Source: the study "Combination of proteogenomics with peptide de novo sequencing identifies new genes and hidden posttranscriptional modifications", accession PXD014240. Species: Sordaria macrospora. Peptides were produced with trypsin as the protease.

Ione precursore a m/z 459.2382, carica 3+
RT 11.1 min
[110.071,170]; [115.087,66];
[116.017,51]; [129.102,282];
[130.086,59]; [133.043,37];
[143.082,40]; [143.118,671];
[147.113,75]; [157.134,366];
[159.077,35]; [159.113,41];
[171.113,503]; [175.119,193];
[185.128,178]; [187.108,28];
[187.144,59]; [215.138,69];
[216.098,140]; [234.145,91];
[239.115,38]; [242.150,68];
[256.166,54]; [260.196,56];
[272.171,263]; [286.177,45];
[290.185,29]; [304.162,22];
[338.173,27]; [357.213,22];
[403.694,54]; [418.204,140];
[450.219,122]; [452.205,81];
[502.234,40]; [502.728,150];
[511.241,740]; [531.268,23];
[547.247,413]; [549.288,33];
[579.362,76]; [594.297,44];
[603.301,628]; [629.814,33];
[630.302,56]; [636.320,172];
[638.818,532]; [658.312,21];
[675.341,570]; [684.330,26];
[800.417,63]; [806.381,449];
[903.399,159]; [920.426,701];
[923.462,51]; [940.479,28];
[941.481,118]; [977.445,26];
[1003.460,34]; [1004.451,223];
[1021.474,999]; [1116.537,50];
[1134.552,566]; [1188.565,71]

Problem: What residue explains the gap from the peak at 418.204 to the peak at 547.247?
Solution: It works out to 129.043, which fits glutamate (E) (residue mass 129.043).

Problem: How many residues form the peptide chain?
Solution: Residues: 12.

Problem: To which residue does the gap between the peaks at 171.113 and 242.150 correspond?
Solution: The observed gap, 71.037, agrees with the residue mass of alanine (A), 71.037.

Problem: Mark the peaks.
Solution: 175.119 (y1); 304.162 (y2); 418.204 (y3); 547.247 (y4); 675.341 (y5); 338.173 (y5(2+)); 806.381 (y6); 403.694 (y6(2+)); 920.426 (y7); 1021.474 (y8); 511.241 (y8(2+)); 1134.552 (y9); 603.301 (y10(2+)); 638.818 (y11(2+)); 171.113 (b2); 242.150 (b3); 658.312 (y5-NH3); 903.399 (y7-NH3); 452.205 (y7-NH3(2+)); 1003.460 (y8-H2O); 1004.451 (y8-NH3); 502.234 (y8-H2O(2+)); 502.728 (y8-NH3(2+)); 1116.537 (y9-H2O); 1188.565 (y10-NH3); 594.297 (y10-H2O(2+)); 629.814 (y11-H2O(2+)); 630.302 (y11-NH3(2+)); 941.481 (b9-NH3); 143.118 (a2); 115.087 (internal AA-CO); 143.082 (internal AA); 157.134 (internal AI-CO); 185.128 (internal AI); 187.144 (internal IT-CO); 215.138 (internal IT); 216.098 (internal TN); 256.166 (internal AAI); 286.177 (internal AIT); 357.213 (internal AAIT)

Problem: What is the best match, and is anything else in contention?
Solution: VAAITNMKENER
How sure: very strong, 99%

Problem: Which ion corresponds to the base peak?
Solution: The m/z 1021.474 peak is y8, meaning the last 8 residues (TNMKENER), charge 1+.

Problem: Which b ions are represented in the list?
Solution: b2 and b3.

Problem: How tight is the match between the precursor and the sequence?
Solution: Theoretical m/z 459.2381; mass error +0.2 ppm.

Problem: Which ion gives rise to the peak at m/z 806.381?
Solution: m/z 806.381 is due to y6, that is, the last 6 residues (MKENER), charge 1+.